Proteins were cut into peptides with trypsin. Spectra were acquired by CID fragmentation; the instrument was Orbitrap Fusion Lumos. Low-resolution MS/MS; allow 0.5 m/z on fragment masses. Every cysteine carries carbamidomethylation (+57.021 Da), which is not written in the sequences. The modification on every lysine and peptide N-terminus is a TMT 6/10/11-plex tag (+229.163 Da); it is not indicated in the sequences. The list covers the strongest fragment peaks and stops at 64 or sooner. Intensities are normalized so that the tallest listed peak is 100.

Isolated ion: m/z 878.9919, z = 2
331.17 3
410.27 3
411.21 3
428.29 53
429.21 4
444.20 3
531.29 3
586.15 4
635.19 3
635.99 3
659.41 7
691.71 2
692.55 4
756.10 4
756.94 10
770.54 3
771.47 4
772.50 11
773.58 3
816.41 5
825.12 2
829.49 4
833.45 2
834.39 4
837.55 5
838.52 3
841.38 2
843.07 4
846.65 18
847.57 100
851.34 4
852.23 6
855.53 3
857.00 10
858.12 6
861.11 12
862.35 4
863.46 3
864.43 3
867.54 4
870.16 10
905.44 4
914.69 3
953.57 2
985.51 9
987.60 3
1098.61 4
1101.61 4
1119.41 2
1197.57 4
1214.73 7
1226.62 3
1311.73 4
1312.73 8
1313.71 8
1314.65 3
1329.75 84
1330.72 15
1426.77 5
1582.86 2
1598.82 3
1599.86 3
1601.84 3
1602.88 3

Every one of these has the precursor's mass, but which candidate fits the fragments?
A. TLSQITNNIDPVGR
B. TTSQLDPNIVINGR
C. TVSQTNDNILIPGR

The peptide is TLSQITNNIDPVGR (A). Ion matches (b and y): 17 for A, 3 for B and 3 for C.

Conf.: 0.99
Annotated peaks: 410.27 y4-H2O; 428.29 y4; 429.21 y4 isotope; 444.20 b2; 531.29 b3; 659.41 b4; 770.54 y7; 772.50 b5; 773.58 b5 isotope; 855.53 b6-H2O; 867.54 y8-NH3; 870.16 p-H2O++; 985.51 y9; 987.60 b7; 1098.61 y10; 1101.61 b8; 1214.73 b9; 1226.62 y11; 1311.73 b10-H2O; 1312.73 b10-NH3; 1329.75 b10; 1330.72 b10 isotope; 1582.86 b13